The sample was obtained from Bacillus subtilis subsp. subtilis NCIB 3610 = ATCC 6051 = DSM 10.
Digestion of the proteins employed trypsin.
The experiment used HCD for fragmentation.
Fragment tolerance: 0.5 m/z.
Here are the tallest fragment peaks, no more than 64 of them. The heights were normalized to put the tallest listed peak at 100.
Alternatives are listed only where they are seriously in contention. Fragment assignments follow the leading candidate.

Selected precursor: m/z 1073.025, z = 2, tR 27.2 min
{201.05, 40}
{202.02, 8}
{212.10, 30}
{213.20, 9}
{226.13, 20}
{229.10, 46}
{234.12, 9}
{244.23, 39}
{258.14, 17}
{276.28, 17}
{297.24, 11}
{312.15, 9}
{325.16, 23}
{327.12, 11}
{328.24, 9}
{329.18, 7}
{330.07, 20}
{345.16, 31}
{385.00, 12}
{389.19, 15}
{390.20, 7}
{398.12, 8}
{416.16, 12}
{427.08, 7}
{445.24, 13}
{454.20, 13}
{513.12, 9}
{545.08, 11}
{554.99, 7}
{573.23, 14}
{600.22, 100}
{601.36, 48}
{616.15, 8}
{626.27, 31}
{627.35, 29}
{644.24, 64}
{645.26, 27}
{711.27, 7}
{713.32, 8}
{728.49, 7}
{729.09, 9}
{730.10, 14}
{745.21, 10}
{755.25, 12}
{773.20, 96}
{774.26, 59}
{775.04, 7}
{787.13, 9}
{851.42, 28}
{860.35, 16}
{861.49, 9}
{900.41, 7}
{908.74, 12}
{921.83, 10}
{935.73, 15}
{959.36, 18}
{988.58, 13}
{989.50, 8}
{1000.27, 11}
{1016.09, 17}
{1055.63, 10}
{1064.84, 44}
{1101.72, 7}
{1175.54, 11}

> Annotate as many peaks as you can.
y3 +IEK = 389.19 | y5 +PN = 600.22 | y7 +ME = 860.35 | y8 +K = 988.58 | b2 +DI = 229.10 | b3 +T = 330.07 | b4 +D = 445.24 | b5 +K = 573.23 | b6 +A = 644.24 | b7 +E = 773.20 | y6-H2O = 711.27 | b3-H2O = 312.15 | b4-H2O = 427.08 | b6-H2O = 626.27 | b7-H2O = 755.25 | a2 = 201.05 | a6 = 616.15 | a7 = 745.21 | parent-NH3^2+ = 1064.84 | y5 iso1 = 601.36 | b6 iso1 = 645.26 | b7 iso1 = 774.26 | y7 iso1 = 861.49 | y8 iso1 = 989.50

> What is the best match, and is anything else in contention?
DITDKAEPTGEKMEPNIEK
Estimated confidence: confident

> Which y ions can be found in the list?
y3, y5, y7 and y8.

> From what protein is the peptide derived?
Iron-uptake system-binding protein (feuA, P40409), residues 92 to 110.

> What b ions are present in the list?
b2, b3, b4, b5, b6 and b7.

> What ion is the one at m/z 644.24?
m/z 644.24 is labelled b6, which refers to the first 6 residues (DITDKA), charge 1+.